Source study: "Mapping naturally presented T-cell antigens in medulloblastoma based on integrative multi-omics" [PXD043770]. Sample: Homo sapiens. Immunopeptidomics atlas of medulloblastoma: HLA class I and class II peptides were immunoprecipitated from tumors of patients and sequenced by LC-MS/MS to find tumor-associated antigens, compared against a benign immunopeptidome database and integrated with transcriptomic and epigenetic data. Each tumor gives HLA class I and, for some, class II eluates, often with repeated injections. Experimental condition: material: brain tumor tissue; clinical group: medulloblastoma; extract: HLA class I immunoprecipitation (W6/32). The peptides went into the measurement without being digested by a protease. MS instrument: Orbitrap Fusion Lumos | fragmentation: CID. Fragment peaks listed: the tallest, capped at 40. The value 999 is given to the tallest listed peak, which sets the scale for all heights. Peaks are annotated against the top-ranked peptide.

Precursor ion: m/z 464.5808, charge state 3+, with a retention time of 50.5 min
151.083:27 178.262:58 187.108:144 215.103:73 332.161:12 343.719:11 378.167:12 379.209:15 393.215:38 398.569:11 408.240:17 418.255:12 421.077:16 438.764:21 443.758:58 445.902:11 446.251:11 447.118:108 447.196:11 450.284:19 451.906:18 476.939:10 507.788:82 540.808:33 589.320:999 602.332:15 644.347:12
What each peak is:
| m/z | ion |
|---|---|
| 343.72 | y5++ |
| 408.24 | y6++ |
| 443.76 | y7++ |
| 507.79 | y8++ |
| 589.32 | y9++ |
| 393.22 | y9+++ |
| 215.10 | b2+ |
| 378.17 | b3+ |
| 187.11 | a2+ |
Shortlist:
#1 DVYQAELRELR (confidence 98%)
Error: +0.1 ppm; Bonds covered: 5 of 10; From protein: Glial fibrillary acidic protein (GFAP, P14136); Protein positions: 114-124